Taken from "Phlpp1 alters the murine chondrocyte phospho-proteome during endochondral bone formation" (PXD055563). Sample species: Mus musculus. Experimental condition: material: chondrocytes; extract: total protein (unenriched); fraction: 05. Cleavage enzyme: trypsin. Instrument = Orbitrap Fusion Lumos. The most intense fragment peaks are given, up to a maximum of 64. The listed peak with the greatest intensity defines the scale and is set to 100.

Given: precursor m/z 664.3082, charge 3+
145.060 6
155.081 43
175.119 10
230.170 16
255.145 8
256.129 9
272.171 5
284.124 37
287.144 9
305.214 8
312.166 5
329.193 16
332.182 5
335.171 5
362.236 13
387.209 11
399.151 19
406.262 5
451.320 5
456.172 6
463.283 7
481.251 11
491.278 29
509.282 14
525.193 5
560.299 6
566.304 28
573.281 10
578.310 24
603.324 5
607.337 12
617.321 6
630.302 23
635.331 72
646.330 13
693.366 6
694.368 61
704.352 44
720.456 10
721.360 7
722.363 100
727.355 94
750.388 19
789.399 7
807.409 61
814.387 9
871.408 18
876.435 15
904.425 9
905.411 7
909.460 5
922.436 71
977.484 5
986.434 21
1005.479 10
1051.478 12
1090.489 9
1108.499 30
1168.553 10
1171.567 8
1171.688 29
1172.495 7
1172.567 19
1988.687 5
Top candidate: [+304.2071]-GESGSPGEN[+0.9840]GSPGPM[+15.9949]GPR
Estimated confidence: 70%
Next best: [+304.2071]-GESGSPGEN[+0.9840]GSPGP[+15.9949]MGPR (30%)
The site of the modification is ambiguous.
Protein match: Collagen alpha-1(II) chain (Col2a1, P28481)
Position in protein: 309-326
Taxon: Mus musculus
Measured neutral mass: 1989.903 Da
Fragment ions (first sequence):
ion	m/z
int. SG	145.060
int. PG	155.081
y1	175.119
y2-NH3	255.145
y2	272.171
int. PGE	284.124
y5++	287.144
cleaved tag	305.214
y3-NH3	312.166
y3	329.193
b1	362.236
int. PGEN[+0.9840]	399.151
int. PGEN[+0.9840]G	456.172
a2	463.283
b2	491.278
y5-CH4SO	509.282
b3-H2O	560.299
y6-CH4SO	566.304
y5	573.281
b3	578.310
a4	607.337
b4-H2O	617.321
y6	630.302
b4	635.331
a5	694.368
b5-H2O	704.352
b5	722.363
y7	727.355
y8-CH4SO	750.388
y9-CH4SO	807.409
y8	814.387
y9	871.408
b7	876.435
y10-CH4SO	922.436
a8	977.484
y10	986.434
b8	1005.479
y11-CH4SO	1051.478
y12-CH4SO	1108.499
y12	1172.495